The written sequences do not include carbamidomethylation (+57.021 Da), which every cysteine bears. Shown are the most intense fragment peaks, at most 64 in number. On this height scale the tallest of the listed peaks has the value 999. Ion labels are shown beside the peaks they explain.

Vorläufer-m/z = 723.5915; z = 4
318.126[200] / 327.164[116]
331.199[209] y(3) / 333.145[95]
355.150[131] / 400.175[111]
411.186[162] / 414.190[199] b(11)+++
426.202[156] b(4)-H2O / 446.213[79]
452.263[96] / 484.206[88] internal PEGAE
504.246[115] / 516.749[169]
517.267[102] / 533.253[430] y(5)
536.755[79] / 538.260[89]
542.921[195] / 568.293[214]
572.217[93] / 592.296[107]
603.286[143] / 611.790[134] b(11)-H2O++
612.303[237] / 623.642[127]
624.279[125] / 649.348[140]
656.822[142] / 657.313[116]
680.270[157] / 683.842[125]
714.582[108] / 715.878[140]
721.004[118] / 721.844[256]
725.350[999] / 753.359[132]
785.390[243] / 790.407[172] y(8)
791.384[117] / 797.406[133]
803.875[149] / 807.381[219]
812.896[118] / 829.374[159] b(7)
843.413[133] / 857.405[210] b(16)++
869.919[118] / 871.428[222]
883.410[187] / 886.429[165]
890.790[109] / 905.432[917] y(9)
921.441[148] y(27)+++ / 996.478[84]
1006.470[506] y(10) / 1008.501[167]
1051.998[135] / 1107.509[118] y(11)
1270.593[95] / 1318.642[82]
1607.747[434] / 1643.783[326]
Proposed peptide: EEGKQQEKPEGAETTAATTN[Deamidated]GSLSDPSK (highly likely, 85%)
PTMs: deamidation on N20
Formula: C117H191N33O52
Explained intensity: 29%
Protein: LIM and cysteine-rich domains protein 1 (LMCD1, Q9NZU5)
Residues: 210-237
Protein's organism: Homo sapiens
Neutral mass: 2890.337 Da
Residues whose order the peaks leave open: E2-E7, K8-G11, A12-A16, G21-L23, S24-D25, P26-K28

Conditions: The sample was prepared from Homo sapiens. Protease: trypsin. Instrument of acquisition: timsTOF Pro. These are deconvoluted peaks, so an ion of higher charge, the precursor included, can appear at its 1+ m/z.